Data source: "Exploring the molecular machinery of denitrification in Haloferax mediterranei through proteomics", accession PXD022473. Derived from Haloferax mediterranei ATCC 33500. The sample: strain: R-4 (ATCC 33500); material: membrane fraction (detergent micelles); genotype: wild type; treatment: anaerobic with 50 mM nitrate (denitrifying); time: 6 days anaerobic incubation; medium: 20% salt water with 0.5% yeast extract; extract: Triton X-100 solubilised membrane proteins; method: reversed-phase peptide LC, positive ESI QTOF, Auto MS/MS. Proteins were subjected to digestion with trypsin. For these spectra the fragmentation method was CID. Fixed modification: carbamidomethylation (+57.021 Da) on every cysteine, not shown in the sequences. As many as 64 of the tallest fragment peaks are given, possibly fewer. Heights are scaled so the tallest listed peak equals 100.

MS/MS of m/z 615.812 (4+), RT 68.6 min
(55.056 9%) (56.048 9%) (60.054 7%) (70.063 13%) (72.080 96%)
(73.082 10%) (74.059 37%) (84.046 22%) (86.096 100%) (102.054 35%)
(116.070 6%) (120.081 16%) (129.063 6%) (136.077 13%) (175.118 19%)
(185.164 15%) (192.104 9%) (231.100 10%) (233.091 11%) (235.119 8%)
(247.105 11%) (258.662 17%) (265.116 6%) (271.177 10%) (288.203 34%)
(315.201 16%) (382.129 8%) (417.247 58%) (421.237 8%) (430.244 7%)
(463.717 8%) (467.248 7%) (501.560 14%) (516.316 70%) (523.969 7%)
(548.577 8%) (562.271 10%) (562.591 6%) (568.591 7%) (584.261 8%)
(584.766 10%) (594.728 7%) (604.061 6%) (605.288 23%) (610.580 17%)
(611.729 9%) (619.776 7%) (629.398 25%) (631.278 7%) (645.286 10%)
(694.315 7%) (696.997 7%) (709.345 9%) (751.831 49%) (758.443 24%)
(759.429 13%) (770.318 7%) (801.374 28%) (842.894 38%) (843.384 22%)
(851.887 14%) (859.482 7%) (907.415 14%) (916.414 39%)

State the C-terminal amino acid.
R = arginine.

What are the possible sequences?
YTAPHVTHHDEVDVTELVELR
Estimated confidence: 99%

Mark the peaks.
immonium P 70.063 | immonium V 72.080 | immonium V isotope 73.082 | immonium T 74.059 | immonium E-H2O 84.046 | immonium L/I 86.096 | immonium E 102.054 | immonium Y 136.077 | y1 175.118 | int(PH) 235.119 | b2-H2O 247.105 | y4++ 258.662 | b2 265.116 | y2-NH3 271.177 | y2 288.203 | y5++ 315.201 | y3 417.247 | y7-H2O++ 421.237 | y7++ 430.244 | b13+++ 501.560 | y4 516.316 | y5 629.398 | b12++ 694.315 | b13++ 751.831 | y6 758.443 | b14++ 801.374 | b15-H2O++ 842.894 | b15++ 851.887 | y7 859.482 | b16-H2O++ 907.415 | b16++ 916.414

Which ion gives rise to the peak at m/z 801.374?
m/z 801.374 = b14++; the first 14 residues (YTAPHVTHHDEVDV), charge 2+.

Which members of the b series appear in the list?
b2, b12, b13, b14, b15 and b16.